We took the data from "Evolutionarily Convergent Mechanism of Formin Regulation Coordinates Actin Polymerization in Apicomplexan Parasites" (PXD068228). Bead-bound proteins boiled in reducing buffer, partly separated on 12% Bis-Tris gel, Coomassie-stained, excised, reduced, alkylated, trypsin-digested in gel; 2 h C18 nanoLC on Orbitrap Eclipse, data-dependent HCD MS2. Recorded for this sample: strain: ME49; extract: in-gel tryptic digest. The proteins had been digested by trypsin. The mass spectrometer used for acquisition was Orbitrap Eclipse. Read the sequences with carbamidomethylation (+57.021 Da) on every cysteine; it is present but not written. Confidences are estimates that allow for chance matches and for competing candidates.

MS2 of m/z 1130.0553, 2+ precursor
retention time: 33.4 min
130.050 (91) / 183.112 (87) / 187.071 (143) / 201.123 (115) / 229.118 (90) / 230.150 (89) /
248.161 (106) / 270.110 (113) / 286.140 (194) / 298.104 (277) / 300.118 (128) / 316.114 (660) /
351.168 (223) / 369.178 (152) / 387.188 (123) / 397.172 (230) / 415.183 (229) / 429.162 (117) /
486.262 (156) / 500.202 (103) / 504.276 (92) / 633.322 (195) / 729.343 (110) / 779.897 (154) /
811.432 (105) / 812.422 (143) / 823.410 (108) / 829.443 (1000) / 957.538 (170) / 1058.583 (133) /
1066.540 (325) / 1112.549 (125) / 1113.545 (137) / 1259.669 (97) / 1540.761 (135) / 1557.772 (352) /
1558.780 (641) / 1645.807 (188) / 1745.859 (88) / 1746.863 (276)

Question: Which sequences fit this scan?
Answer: EGEVVTSPSDEATKPVEQQTK (prob. 0.99)

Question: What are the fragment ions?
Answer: {"183.112": "internal VT-H2O", "187.071": "b2", "201.123": "internal VT", "229.118": "internal EV", "230.150": "y2-H2O", "248.161": "y2", "286.140": "internal GEV", "298.104": "b3-H2O", "300.118": "internal PSD", "316.114": "b3", "387.188": "a4", "397.172": "b4-H2O", "415.183": "b4", "429.162": "internal PSDE", "500.202": "internal PSDEA", "504.276": "y4", "633.322": "y5", "811.432": "y7-H2O", "812.422": "y7-NH3", "829.443": "y7", "957.538": "y8", "1058.583": "y9", "1540.761": "y14-NH3", "1557.772": "y14", "1558.780": "y14 isotope", "1745.859": "y16"}